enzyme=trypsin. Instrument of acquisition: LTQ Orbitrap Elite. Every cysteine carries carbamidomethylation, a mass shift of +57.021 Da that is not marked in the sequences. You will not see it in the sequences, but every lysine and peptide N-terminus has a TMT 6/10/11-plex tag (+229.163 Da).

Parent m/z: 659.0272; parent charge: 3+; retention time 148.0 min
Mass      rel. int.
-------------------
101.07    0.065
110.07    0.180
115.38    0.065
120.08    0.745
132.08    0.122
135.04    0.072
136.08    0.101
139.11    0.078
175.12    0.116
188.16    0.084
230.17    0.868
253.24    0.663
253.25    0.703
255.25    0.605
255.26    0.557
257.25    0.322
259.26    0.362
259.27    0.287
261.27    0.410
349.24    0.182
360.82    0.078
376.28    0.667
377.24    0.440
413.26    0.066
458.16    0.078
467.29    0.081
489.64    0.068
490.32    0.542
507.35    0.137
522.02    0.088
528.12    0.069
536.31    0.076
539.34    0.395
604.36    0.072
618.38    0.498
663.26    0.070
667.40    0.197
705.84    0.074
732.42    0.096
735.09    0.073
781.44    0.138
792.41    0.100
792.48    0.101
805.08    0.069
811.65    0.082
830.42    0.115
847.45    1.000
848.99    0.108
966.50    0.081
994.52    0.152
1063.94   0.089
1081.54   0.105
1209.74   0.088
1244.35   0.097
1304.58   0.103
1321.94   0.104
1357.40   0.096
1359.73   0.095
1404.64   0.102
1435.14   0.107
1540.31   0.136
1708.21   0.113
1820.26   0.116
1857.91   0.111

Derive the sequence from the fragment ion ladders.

In neutral form, the 3+ precursor at m/z 659.0272 has a mass of 1974.060 Da.

With water plus a proton (19.018) as the starting point, the y ladder from the C-terminus reads:
y1 376.28: +357.26 = K(+229.16)
y2 539.34: +163.06 = Y
y3 667.40: +128.06 = Q
y4 781.44: +114.04 = N
The gap from the last y ion to the whole peptide (MH+) is 1193.63, which corresponds to an unresolved gap

Reading the b ions from the N-terminus, with a proton (1.007) as the start:
b1 377.24: +376.23 = F with the terminal +229.16
b2 490.32: +113.08 = L/I
b3 618.38: +128.06 = Q
b4 732.42: +114.04 = N
b5 847.45: +115.03 = D
b6 994.52: +147.07 = F
b7 1081.54: +87.02 = S

The complement of y 781.44 lies 113.09 from b 1081.54: L/I

Match: FLQNDFSLNQYK, calculated mass 1974.062 Da. The mass differences alone cannot distinguish L from I.

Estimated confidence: very strong
Assigned peaks:
mz,ion
101.07,immonium Q
120.08,immonium F
136.08,immonium Y
230.17,tag ion
349.24,a1
376.28,y1
377.24,b1
490.32,b2
539.34,y2
618.38,b3
667.40,y3
732.42,b4
781.44,y4
830.42,b5-NH3
847.45,b5
994.52,b6
1081.54,b7